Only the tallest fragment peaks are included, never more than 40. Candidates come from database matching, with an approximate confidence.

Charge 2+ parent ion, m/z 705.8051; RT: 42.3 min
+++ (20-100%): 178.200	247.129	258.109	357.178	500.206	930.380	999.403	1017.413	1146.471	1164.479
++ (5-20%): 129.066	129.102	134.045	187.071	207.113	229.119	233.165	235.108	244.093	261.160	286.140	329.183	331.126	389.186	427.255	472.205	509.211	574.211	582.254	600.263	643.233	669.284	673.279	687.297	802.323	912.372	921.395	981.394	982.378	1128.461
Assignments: 134.045 y1 +D | 247.129 y2 +L | 129.066 b2 +AG | 258.109 b3 +E | 357.178 b4 +V | 472.205 b5 +D | 600.263 b6 +Q | 687.297 b7 +S | 802.323 b8 +D | 930.380 b9 +Q | 1017.413 b10 +S | 1164.479 b11 +F | 229.119 y2-H2O | 921.395 y8-H2O | 582.254 b6-H2O | 669.284 b7-H2O | 912.372 b9-H2O | 999.403 b10-H2O | 1146.471 b11-H2O | 329.183 a4 | 187.071 internal GE | 207.113 internal SF-CO | 233.165 internal FL-CO | 235.108 internal SF | 244.093 internal DQ | 261.160 internal FL | 286.140 internal GEV | 331.126 internal DQS
Candidates, best first:
- AGEVDQSDQSFLD (prob. 99%)
PTMs: none
Elemental formula: C58H87N15O26
Theoretical neutral mass: 1409.5947 Da
Precursor error: +0.7 ppm
Backbone bonds with an ion: 11 of 12
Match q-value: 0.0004
Order not fixed by the main ion series: A1-G2

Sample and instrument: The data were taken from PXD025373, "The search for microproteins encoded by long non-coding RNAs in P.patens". Taxon: Physcomitrium patens. The sample: material: gametophore; extract: endogenous peptides. The peptides were not produced by a protease digestion step. Mass spectrometer: Q Exactive HF. Fragmentation method: HCD.